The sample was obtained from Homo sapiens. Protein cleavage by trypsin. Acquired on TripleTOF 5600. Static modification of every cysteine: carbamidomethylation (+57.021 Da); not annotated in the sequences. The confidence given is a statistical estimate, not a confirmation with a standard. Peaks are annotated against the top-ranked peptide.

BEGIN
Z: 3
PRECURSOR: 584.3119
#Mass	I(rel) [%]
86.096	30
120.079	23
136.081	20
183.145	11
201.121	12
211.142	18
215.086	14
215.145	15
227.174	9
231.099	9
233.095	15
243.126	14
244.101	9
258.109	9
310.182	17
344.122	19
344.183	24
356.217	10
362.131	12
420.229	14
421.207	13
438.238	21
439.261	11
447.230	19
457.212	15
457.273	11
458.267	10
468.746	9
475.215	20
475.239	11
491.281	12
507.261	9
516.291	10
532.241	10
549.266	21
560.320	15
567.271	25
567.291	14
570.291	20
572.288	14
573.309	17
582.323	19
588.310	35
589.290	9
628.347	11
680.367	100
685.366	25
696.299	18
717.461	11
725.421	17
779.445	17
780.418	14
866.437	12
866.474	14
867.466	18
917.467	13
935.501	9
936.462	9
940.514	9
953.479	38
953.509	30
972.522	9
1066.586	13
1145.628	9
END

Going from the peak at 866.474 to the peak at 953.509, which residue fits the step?
The two peaks differ by 87.035; this matches serine (S), residue mass 87.032.

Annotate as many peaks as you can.
* 310.182 = y2 +YK
* 438.238 = y3 +Q
* 567.271 = y4 +E
* 680.367 = y5 +L
* 779.445 = y6 +V
* 866.474 = y7 +S
* 953.509 = y8 +S
* 1066.586 = y9 +L
* 582.323 = y10^2 +P
* 233.095 = b2 +MT
* 362.131 = b3 +E
* 475.215 = b4 +L
* 588.310 = b5 +L
* 685.366 = b6 +P
* 972.522 = b9 +LSS
* 420.229 = y3-H2O
* 421.207 = y3-NH3
* 549.266 = y4-H2O
* 935.501 = y8-H2O
* 936.462 = y8-NH3
* 468.746 = y8-NH3^2
* 1145.628 = y10-H2O
* 573.309 = y10-H2O^2
* 215.086 = b2-H2O
* 344.122 = b3-H2O
* 457.212 = b4-H2O
* 570.291 = b5-H2O
* 780.418 = b7-H2O
* 867.466 = b8-H2O
* 447.230 = a4
* 560.320 = a5
* 231.099 = internal TE
* 258.109 = internal EQ
* 344.183 = internal TEL
* 86.096 = imm. L/I

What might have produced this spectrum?
MTELLPLSSVLEQYK, probability 99%

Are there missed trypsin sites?
The peptide contains none.

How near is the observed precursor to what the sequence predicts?
The expected m/z is 584.3147, making the error -4.8 ppm.